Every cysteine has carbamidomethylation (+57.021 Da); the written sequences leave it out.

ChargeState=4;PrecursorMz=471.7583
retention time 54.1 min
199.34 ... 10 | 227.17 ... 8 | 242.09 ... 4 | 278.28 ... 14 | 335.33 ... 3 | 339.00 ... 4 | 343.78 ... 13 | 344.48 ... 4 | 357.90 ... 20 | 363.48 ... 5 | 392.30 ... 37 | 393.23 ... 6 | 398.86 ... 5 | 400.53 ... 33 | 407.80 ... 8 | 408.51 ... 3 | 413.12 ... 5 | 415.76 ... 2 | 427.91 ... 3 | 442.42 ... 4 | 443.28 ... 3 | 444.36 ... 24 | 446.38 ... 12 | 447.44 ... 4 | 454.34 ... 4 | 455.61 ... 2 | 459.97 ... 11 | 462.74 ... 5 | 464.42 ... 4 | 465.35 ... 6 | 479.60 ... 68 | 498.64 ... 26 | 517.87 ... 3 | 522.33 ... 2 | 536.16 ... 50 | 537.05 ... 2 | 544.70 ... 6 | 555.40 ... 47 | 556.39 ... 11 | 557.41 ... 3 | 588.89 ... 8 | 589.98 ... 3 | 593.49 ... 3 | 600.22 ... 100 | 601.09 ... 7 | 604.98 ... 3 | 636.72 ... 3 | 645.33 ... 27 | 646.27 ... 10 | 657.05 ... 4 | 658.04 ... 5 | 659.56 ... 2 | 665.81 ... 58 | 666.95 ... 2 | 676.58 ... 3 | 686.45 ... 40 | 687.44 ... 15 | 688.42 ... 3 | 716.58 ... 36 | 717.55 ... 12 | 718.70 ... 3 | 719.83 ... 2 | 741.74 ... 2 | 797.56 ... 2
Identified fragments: 278.28 y4^2+, 335.33 y2, 343.78 y5^2+, 357.90 b10^3+, 392.30 y3, 393.23 y3 isotope, 400.53 b11^3+, 407.80 y6^2+, 446.38 b4-H2O, 479.60 b9^2+, 498.64 b13^3+, 536.16 b10^2+, 555.40 y4, 600.22 b11^2+, 604.98 y10^2+, 665.81 b12^2+, 676.58 b6, 686.45 y5, 687.44 y5 isotope
Suggested sequence: IRGHVLPLALQMYGCR, confident, 99%
Elemental formula: C83H138N26O20S2 | Precursor mass error: +1.0 ppm | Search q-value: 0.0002 | Protein: Pumilio homolog 2 (PUM2, Q8TB72) | Residues: 799-814 | Taxon: Homo sapiens | Measured neutral mass: 1883.004 Da | Order not shown by the fragments: I1-L6, P7-A9, C15-R16

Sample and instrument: This one is from Homo sapiens. The sample: extract: FLAG immunoprecipitate. The digesting enzyme was trypsin. Acquisition was done on LTQ Orbitrap XL. Fragment tolerance: 0.5 m/z.